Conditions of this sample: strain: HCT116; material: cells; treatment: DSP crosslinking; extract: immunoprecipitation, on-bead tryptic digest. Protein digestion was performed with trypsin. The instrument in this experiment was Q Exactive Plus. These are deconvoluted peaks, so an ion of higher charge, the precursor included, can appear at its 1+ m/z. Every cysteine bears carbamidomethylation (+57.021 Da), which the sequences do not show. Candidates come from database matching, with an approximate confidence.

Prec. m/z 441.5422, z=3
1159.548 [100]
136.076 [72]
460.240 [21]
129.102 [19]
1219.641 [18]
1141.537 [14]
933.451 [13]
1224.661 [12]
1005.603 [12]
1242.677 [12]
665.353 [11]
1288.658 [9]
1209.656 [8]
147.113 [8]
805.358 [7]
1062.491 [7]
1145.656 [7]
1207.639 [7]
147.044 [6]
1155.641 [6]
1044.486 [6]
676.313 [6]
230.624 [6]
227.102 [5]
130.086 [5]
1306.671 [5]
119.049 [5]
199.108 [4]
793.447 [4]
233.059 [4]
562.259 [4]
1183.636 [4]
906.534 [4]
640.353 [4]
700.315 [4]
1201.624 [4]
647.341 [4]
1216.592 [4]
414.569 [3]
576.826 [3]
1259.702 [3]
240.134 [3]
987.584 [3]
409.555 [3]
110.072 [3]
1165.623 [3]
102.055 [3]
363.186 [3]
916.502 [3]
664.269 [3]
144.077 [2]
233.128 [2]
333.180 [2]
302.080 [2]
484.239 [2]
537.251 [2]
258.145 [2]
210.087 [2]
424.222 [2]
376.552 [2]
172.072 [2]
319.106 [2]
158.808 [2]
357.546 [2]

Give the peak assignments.
m/z 102.055: imm(E)
m/z 129.102: y1-H2O
m/z 130.086: y1-NH3
m/z 136.076: imm(Y)
m/z 147.113: y1
m/z 199.108: internal-PE-CO
m/z 227.102: internal-PE
m/z 230.624: y4++
m/z 233.128: a2
m/z 258.145: y2-H2O
m/z 363.186: y3
m/z 460.240: y4
m/z 484.239: internal-PEKE
m/z 676.313: y6
m/z 700.315: internal-PEKESE
m/z 805.358: y7
m/z 933.451: y8
m/z 1044.486: y9-H2O
m/z 1062.491: y9
m/z 1141.537: y10-H2O
m/z 1159.548: y10

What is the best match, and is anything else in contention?
  YPEKESEPSEK 0.99

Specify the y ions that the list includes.
y1, y3, y4, y6, y7, y8, y9 and y10.

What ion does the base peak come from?
At m/z 1159.548: y10, corresponding to the last 10 residues (PEKESEPSEK), charge 1+.